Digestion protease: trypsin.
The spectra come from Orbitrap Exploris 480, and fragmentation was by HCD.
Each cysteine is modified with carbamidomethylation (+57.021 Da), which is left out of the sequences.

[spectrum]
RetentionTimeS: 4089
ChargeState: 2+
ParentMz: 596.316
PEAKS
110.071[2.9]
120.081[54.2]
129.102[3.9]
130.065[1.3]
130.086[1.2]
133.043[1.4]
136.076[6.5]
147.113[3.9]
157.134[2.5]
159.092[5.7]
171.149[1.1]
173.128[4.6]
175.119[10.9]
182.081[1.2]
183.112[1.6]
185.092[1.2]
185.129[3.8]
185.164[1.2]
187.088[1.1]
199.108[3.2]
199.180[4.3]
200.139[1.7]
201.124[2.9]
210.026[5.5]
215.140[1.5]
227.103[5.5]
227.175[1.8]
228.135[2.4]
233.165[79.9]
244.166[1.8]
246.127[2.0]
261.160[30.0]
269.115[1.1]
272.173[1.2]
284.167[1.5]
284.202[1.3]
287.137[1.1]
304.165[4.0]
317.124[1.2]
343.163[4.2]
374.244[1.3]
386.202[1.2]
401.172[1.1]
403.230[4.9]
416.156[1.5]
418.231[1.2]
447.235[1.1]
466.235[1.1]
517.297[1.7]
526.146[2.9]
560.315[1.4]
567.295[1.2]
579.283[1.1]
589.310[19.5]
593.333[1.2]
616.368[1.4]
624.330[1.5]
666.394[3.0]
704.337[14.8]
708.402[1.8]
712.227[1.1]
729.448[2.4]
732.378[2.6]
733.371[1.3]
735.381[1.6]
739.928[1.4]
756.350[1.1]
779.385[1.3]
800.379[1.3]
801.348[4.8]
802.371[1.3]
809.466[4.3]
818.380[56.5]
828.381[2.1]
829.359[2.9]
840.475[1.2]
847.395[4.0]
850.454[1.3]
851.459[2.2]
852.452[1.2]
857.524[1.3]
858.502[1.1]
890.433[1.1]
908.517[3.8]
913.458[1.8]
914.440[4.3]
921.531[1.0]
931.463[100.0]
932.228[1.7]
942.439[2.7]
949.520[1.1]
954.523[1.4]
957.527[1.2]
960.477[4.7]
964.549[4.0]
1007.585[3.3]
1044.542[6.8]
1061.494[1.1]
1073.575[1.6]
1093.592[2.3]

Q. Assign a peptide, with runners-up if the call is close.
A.
- FIINDWVER | 0.99

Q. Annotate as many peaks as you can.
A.
  120.081 imm. F
  159.092 imm. W
  175.119 y1
  199.180 internal II-28
  200.139 internal IN-28
  227.175 internal II
  228.135 internal IN
  233.165 a2
  261.160 b2
  287.137 y2-17
  304.165 y2
  343.163 internal IND
  374.244 b3
  386.202 y3-17
  403.230 y3
  416.156 internal NDW
  466.235 y7^2
  589.310 y4
  704.337 y5
  801.348 y6-17
  818.380 y6
  913.458 y7-18
  914.440 y7-17
  931.463 y7
  1044.542 y8

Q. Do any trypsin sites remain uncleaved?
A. It has none.

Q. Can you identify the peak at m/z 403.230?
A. Peak at m/z 403.230, assigned y3: the last 3 residues (VER), charge 1+.

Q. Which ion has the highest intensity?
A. The identity of the m/z 931.463 peak is y7: the last 7 residues (INDWVER), charge 1+.

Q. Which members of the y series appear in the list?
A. y1, y2, y3, y4, y5, y6, y7 and y8.